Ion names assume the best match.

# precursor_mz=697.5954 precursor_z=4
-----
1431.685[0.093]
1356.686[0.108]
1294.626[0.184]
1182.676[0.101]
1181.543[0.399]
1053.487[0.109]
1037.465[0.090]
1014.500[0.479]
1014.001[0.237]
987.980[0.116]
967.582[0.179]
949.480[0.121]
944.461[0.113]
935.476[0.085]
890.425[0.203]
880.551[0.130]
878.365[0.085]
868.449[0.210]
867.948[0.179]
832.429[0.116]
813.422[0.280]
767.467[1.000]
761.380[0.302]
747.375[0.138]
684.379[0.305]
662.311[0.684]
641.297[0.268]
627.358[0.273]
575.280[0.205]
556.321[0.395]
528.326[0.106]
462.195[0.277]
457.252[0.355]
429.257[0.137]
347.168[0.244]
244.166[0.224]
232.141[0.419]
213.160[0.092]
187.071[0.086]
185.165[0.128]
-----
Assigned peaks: {"662.311": "y6", "1014.500": "b11", "232.141": "y2", "1181.543": "y11", "556.321": "b5", "457.252": "b4", "684.379": "b7", "761.380": "y7", "813.422": "b8", "462.195": "y4", "627.358": "b6", "347.168": "y3", "1014.001": "b20++", "868.449": "b18++ isotope", "575.280": "y5", "890.425": "y8", "1294.626": "y12", "867.948": "b18++", "747.375": "b15++", "429.257": "a4", "949.480": "b19++", "832.429": "b17++", "987.980": "y19++", "944.461": "y18++", "1053.487": "y9", "1356.686": "b14", "528.326": "a5", "1431.685": "y13", "187.071": "int. GE"}
Interpretation: RSNVVAGESGGITQHIGAYEVSLDDGR
Probability correct: 0.99
Formula: C116H187N37O43 | Calculated mass: 2786.3583 Da | Share of listed intensity explained: 74% | From protein: Translation initiation factor IF-2 (infB, Q8KFT1) | Species: Chlorobaculum tepidum | Measured neutral mass: 2786.352 Da | Stretches of unproven order: R1-V4, I12-Q14, G26-R27
Further peaks fit a co-eluting peptide: VLSQSIPPDVVLK [z=2] - b2 213.160, y7 767.467, y8 880.551, y9 967.582, y11 1182.676

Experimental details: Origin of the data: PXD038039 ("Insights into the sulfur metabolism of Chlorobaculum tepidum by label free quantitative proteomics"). The sample was obtained from Chlorobaculum tepidum TLS. The protease used was trypsin. Fragmentation was done with HCD.